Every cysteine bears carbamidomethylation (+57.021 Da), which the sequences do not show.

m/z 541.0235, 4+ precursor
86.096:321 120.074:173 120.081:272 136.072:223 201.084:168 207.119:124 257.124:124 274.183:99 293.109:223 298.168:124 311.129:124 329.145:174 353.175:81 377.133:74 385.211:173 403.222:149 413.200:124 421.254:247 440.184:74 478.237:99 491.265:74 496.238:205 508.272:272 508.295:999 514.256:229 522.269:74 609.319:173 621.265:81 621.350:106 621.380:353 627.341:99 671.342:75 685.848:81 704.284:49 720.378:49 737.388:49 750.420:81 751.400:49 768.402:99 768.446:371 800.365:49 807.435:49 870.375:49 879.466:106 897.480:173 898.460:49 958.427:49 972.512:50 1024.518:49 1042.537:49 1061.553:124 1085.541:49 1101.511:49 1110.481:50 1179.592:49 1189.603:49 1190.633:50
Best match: ESTITLQQAEYEFLSFVR
Est. probability: 90%
Modified residues: none | Molecular formula: C98H149N23O32 | Intensity explained: 52% | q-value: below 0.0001 | Protein: Oligoribonuclease, mitochondrial (REXO2, Q9Y3B8) | Species: Homo sapiens | Neutral mass: 2160.065 Da
Assigned peaks: 508.30 y4; 768.45 y6; 621.38 y5; 86.10 immonium L/I; 120.08 immonium F; 421.25 y3; 514.26 b5-H2O; 897.48 y7; 403.22 internal STIT; 413.20 b4-H2O; 879.47 y7-H2O; 274.18 y2; 627.34 b6-H2O; 685.85 y11-H2O^2; 750.42 y6-H2O; 440.18 internal YEF; 491.27 y4-NH3; 522.27 y8-NH3^2; 972.51 b9; 1042.54 y8-H2O; 1189.60 y9

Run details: Source organism: Homo sapiens. Tryptic peptides from 4 µg cell lysate, injected onto 2 m monolithic silica C18 capillary column (100 µm i.d.), 8 h gradient at 500 nL/min, TripleTOF 5600. Sample conditions: material: induced pluripotent stem cells; strain: 32R1-P32. Enzyme used for proteolysis: trypsin. Tandem mass spectra were obtained on TripleTOF 5600.